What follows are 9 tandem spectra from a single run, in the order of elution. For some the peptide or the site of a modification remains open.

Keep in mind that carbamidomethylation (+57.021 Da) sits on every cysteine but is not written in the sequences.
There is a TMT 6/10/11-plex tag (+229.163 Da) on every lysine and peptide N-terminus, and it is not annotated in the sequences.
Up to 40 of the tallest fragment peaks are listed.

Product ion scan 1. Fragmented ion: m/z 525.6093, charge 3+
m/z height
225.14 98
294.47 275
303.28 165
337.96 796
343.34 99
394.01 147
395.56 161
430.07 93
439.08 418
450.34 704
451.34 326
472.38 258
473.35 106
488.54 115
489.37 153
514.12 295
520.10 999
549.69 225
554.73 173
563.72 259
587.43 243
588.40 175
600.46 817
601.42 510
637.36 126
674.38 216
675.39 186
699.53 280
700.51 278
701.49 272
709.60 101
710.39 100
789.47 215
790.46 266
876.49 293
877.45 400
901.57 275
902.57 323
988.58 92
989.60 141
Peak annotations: 303.28 y2 +QR, 450.34 y3 +F, 587.43 y4 +H, 294.47 y4^2, 674.38 y5 +S, 337.96 y5^2, 789.47 y6 +D, 395.56 y6^2, 876.49 y7 +S, 439.08 y7^2, 488.54 y8^2 +V, 343.34 b1 +L, 472.38 b2 +E, 600.46 b3 +Q, 699.53 b4 +V, 394.01 b5^2 +S, 901.57 b6 +D, 988.58 b7 +S, 563.72 b8^2 +H, 473.35 b2 13C
Best hit: LEQVSDSHFQR (confident)
Formula: C65[13C]4H108N19[15N]O22 | Backbone bonds with an ion: 9 of 10 | Residues whose order the peaks leave open: Q10-R11

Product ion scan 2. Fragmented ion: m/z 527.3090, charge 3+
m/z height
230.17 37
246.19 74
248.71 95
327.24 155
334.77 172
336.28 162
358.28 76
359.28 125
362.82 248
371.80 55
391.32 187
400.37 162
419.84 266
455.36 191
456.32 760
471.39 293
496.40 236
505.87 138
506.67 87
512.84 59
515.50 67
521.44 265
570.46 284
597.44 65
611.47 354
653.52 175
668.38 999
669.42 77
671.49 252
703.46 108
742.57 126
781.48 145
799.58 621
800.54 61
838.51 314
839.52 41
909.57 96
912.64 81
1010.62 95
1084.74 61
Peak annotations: 246.19 y2 +AR, 359.28 y3 +L, 496.40 y4 +H, 248.71 y4^2, 668.38 y6 +GD, 334.77 y6^2, 781.48 y7 +L, 838.51 y8 +G, 419.84 y8^2, 909.57 y9 +A, 455.36 y9^2, 1010.62 y10 +T, 505.87 y10^2, 358.28 b1 +Q, 471.39 b2 +I, 570.46 b3 +V, 671.49 b4 +T, 336.28 b4^2, 742.57 b5 +A, 371.80 b5^2, 799.58 b6 +G, 400.37 b6^2, 912.64 b7 +L, 456.32 b7^2, 1084.74 b9 +GD, 703.46 b12^2 +HLA, 653.52 b4-18, 391.32 y7^2 or b6-18^2, 611.47 y5 or b10^2, 521.44 precursor-18^3, 669.42 y6 13C, 800.54 b6 13C, 839.52 y8 13C
Best hit: QIVTAGLGDHLAR (confident)
Formula: C66[13C]4H119N20[15N]O20 | Backbone bonds with an ion: 11 of 12 | Residues whose order the peaks leave open: G8-D9

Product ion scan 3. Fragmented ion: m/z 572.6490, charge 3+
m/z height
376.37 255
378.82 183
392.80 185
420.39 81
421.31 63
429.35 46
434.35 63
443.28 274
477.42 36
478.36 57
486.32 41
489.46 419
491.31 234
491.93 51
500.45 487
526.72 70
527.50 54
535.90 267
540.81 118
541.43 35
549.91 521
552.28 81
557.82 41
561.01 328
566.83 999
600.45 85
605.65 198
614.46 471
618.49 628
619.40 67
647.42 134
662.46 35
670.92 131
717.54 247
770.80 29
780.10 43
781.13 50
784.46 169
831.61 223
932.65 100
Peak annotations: 376.37 y1 +K, 489.46 y2 +L, 618.49 y3 +E, 717.54 y4 +V, 831.61 y5 +N, 932.65 y6 +T, 647.42 b3 +WCA, 784.46 b4 +H, 392.80 b4^2, 443.28 b5^2 +T, 500.45 b6^2 +N, 549.91 b7^2 +V, 614.46 b8^2 +E, 670.92 b9^2 +L, 600.45 y3-18, 491.31 b6-18^2, 540.81 b7-18^2, 566.83 precursor-18^3
Best hit: WCAHTNVELK (confident)
Formula: C71[13C]8H124N18[15N]2O20S | Backbone bonds with an ion: 7 of 9 | Residues whose order the peaks leave open: W1-A3

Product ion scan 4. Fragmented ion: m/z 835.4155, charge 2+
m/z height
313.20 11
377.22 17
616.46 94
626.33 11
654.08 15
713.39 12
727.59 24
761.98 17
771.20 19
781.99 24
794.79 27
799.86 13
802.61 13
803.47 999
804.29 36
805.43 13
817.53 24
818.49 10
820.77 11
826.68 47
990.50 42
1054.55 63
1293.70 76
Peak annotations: 616.46 y6, 1293.70 y12, 377.22 b1 +M[+15.9949], 1054.55 b7, 826.68 precursor-18^2
Best hit: M[+15.9949]PNGMYDGSALIR (tentative)

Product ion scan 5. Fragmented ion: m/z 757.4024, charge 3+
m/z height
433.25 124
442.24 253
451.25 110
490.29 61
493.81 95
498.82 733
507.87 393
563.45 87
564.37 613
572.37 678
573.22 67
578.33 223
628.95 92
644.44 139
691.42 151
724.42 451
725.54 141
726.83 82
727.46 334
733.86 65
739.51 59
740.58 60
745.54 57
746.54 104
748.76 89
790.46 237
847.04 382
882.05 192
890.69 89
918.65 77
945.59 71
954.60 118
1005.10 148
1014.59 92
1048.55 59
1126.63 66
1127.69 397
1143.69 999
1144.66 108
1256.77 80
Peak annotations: 578.33 y5, 691.42 y6 +L, 918.65 y8 +NI, 1143.69 y10 +PQ, 572.37 y10^2, 1256.77 y11 +L, 628.95 y11^2, 727.46 b5, 451.25 b7^2 +SS, 1014.59 b8 +L, 507.87 b8^2, 1127.69 b9 +L, 564.37 b9^2, 733.86 b12^2 +PQN, 790.46 b13^2 +I, 847.04 b14^2 +L, 890.69 b15^2 +S, 954.60 b16^2 +Q, 1005.10 b17^2 +T, 1048.55 b18^2 +S, 1126.63 y10-17, 563.45 y10-18^2, 945.59 b16-18^2, 1144.66 y10 13C
Best hit: HSSDASSLLPQNILSQTSR (confident)
Formula: C92[13C]4H161N28[15N]O34 | Backbone bonds with an ion: 12 of 18 | Residues whose order the peaks leave open: H1-A5, P10-Q11

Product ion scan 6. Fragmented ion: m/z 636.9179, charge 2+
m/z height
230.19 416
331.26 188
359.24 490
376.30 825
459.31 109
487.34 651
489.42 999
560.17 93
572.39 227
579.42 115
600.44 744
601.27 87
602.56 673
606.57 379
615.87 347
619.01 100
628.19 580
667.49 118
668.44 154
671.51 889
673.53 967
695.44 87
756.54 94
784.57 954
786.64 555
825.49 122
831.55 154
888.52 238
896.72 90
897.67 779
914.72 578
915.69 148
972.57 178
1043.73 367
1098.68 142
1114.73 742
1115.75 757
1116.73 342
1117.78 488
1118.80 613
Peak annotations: 376.30 y1 +K, 489.42 y2 +L, 602.56 y3 +L, 673.53 y4 +A, 786.64 y5 +L, 914.72 y6 +Q, 359.24 b1 +E, 487.34 b2 +Q, 600.44 b3 +L, 671.51 b4 +A, 784.57 b5 +L, 897.67 b6 +L, 896.72 y6-18, 331.26 a1, 459.31 a2, 572.39 a3, 756.54 a5, 628.19 precursor-18^2, 601.27 b3 13C, 915.69 y6 13C
Best hit: EQLALLK (fairly confident) or EQLAILK (doubtful)
The I/L forms fit the peaks equally well.
Formula: C53[13C]8H107N11[15N]2O15 | Backbone bonds with an ion: 6 of 6 | Residues whose order the peaks leave open: none

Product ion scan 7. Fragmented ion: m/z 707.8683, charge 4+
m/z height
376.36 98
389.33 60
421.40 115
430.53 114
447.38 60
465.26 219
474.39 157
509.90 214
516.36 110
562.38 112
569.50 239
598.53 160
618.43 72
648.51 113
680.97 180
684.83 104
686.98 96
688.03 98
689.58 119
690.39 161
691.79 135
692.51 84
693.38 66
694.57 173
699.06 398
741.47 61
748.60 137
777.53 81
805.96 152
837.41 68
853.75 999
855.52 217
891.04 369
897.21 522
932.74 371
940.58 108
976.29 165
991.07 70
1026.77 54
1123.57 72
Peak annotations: 648.51 y11^2, 691.79 y12^2 +S, 748.60 y13^2 +L, 853.75 y15^2 +PL, 569.50 y15^3, 897.21 y16^2 +S, 598.53 y16^3, 932.74 y17^2 +A, 976.29 y18^2 +S, 1026.77 y19^2 +T, 684.83 y19^3, 690.39 b4, 777.53 b5 +S, 389.33 b5^2, 1123.57 b9, 562.38 b9^2
Best hit: ESPFSTSASPLLSGSQHFDVPPRR (fairly confident)
Formula: C122[13C]4H195N34[15N]O39 | Backbone bonds with an ion: 9 of 23 | Residues whose order the peaks leave open: E1-F4, P10-L11, G14-R24

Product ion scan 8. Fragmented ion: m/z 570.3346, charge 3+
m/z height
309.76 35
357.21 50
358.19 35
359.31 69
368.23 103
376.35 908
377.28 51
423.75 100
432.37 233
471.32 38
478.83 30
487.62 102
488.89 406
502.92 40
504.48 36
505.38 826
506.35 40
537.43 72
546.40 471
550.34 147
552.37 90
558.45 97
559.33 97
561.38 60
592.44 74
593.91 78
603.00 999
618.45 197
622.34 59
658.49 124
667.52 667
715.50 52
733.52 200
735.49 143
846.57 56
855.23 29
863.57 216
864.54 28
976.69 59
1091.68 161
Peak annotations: 376.35 y1 +K, 505.38 y2 +E, 618.45 y3 +L, 309.76 y3^2, 733.52 y4 +D, 846.57 y5 +L, 487.62 y6^2 +Q, 622.34 b4, 735.49 b5 +L, 368.23 b5^2, 863.57 b6 +Q, 432.37 b6^2, 976.69 b7 +L, 488.89 b7^2, 1091.68 b8 +D, 546.40 b8^2, 603.00 b9^2 +L, 715.50 y4-18, 478.83 y6-18^2, 537.43 b8-18^2, 593.91 b9-18^2, 506.35 y2 13C, 864.54 b6 13C
Best hit: FGSTLQLDLEK (confident)
Formula: C72[13C]8H131N15[15N]2O23 | Backbone bonds with an ion: 7 of 10 | Residues whose order the peaks leave open: F1-T4

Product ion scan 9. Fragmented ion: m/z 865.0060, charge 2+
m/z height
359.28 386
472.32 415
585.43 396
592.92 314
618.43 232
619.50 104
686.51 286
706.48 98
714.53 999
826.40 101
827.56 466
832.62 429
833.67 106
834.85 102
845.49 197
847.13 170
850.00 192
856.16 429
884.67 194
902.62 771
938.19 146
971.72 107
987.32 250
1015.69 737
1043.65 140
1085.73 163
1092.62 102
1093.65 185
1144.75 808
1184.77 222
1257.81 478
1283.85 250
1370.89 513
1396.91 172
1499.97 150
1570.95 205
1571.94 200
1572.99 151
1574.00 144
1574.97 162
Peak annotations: 845.49 y8, 902.62 y9 +G, 1015.69 y10 +L, 1144.75 y11 +E, 1257.81 y12 +L, 1370.89 y13 +L, 359.28 b1 +E, 472.32 b2 +L, 585.43 b3 +L, 714.53 b4 +E, 827.56 b5 +L, 884.67 b6 +G, 971.72 b7 +S, 1085.73 b8 +N, 1184.77 b9 +V, 1283.85 b10 +V, 1396.91 b11 +I, 686.51 a4, 856.16 precursor-18^2
Best hit: ELLELGSNVVIASR (confident)
Formula: C73[13C]4H134N19[15N]O24 | Backbone bonds with an ion: 11 of 13 | Residues whose order the peaks leave open: A12-R14

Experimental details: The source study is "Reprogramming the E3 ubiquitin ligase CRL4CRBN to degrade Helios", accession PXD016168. The sample derives from Homo sapiens. The sample: run type: fraction series; strain: Jurkat; material: cells; health: T-cell acute lymphoblastic leukemia cell line; time: 4 hours; tmt channels: vehicle (DMSO) x3, ALV1 1 µM, ALV2 1 µM; fraction: 21. enzyme=trypsin. Acquisition: CID on Orbitrap Fusion Lumos. The fragment scans are low resolution (about ±0.5 m/z).